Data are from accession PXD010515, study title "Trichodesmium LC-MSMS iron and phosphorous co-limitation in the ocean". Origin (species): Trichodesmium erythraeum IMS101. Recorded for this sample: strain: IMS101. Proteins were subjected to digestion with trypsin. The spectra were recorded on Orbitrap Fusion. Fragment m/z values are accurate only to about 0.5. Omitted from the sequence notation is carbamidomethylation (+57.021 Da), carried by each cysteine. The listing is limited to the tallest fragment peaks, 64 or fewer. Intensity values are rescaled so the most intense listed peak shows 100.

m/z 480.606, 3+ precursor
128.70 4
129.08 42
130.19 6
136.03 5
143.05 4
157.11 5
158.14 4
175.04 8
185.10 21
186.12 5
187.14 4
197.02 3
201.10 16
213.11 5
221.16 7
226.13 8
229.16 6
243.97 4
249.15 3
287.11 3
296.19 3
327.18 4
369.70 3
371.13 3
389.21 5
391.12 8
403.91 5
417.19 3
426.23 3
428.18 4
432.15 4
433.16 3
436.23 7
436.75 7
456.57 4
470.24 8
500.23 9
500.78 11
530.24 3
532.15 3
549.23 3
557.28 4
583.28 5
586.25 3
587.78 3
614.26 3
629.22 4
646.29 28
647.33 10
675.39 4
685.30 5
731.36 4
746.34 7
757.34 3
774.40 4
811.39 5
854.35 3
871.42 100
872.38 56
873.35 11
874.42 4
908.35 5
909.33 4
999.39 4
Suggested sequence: VLDIKPQPCITR
Estimated confidence: firm
Close rivals: none
Formula: C63H110N18O18S | Calculated mass: 1438.7966 Da | Explained intensity: 49% | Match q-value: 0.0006 | Source protein: SPFH domain, Band 7 family protein (Tery_1952, Q113W9) | Protein's organism: Trichodesmium erythraeum | Neutral mass: 1438.796 Da | Order not shown by the fragments: V1-L2, D3-I4, I10-T11
Marked peaks:
ion	m/z
y7	871.42
y7 isotope	872.38
y5	646.29
a2	185.10
y5 isotope	647.33
y8^2+	500.23
y1	175.04
y7^2+	436.23
y3	389.21
b2	213.11
y1-18	157.11
y5-17	629.22
y6	774.40
y10^2+	614.26
y4	549.23